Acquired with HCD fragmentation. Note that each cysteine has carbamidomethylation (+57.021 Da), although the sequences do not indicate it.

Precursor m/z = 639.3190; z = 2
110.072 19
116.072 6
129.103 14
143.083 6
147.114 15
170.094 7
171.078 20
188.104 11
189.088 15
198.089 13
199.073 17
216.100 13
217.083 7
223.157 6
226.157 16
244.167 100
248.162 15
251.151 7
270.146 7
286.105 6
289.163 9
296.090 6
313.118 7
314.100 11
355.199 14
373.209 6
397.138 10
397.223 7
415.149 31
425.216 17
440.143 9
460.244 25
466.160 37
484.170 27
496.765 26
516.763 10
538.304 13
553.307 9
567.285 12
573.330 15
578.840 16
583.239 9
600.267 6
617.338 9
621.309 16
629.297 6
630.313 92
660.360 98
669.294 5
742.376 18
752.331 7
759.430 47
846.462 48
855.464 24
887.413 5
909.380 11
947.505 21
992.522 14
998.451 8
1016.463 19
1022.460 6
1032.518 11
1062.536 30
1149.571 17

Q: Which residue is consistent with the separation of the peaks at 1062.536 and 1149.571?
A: With a residue mass of 87.032, serine (S) matches the gap of 87.035.

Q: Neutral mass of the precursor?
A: From (m/z − 1.00728) × 2 we get 1276.623 Da.

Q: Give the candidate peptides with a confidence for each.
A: QSDTSVSLSEPK
Confidence in the match: 99%
Runners-up: none found

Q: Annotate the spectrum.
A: 129.103 (y1-H2O) | 147.114 (y1) | 171.078 (internal TS-H2O) | 188.104 (a2) | 189.088 (internal TS) | 198.089 (b2-H2O) | 199.073 (b2-NH3) | 216.100 (b2) | 217.083 (internal DT) | 226.157 (y2-H2O) | 244.167 (y2) | 313.118 (b3-H2O) | 314.100 (b3-NH3) | 355.199 (y3-H2O) | 373.209 (y3) | 415.149 (b4-NH3) | 460.244 (y4) | 573.330 (y5) | 600.267 (b6-H2O) | 630.313 (parent-H2O²⁺) | 660.360 (y6) | 759.430 (y7) | 846.462 (y8) | 887.413 (b9-H2O) | 947.505 (y9) | 1016.463 (b10-H2O) | 1062.536 (y10) | 1149.571 (y11)

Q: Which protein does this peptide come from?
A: Centrosomal protein 43 (CEP43, O95684), residues 201 to 212.

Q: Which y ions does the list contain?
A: y1, y2, y3, y4, y5, y6, y7, y8, y9, y10 and y11.

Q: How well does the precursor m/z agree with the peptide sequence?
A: Expected m/z 639.3146; deviation +6.9 ppm.